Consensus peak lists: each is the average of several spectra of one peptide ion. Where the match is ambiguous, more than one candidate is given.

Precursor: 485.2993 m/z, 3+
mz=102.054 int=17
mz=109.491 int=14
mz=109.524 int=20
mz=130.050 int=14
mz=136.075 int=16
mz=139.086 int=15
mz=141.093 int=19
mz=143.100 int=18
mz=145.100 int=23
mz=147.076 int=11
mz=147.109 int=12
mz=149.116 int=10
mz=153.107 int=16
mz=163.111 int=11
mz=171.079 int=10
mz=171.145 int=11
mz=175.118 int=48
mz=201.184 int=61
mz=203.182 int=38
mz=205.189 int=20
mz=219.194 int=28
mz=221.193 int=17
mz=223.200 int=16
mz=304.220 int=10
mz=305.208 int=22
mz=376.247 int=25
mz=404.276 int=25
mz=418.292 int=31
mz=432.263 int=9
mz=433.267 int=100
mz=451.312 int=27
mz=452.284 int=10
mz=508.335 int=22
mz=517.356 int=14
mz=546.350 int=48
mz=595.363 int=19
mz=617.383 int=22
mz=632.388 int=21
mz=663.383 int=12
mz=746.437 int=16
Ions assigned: 433.267 b1, 546.350 b2, 451.312 y1, 508.335 y2, 617.383 b3, 305.208 cleaved tag, 595.363 y3, 102.054 imm. E, 746.437 b4
Possible identities:
1) [iTRAQ8plex]-QLAELSGK[iTRAQ8plex] [0.99]
Modified residues: an iTRAQ 8-plex tag on the N-terminus and an iTRAQ 8-plex tag on K8 | Molecular formula: C50[13C]14H112N16[15N]2O19 | Cleavages seen: 7 of 7 | Protein: Phosphoglycerate kinase 3, cytosolic (PGK3, Q9SAJ4) | Taxon: Arabidopsis thaliana | Order not shown by the fragments: none

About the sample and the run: This sample is of Arabidopsis thaliana origin. Precursors were fragmented using HCD.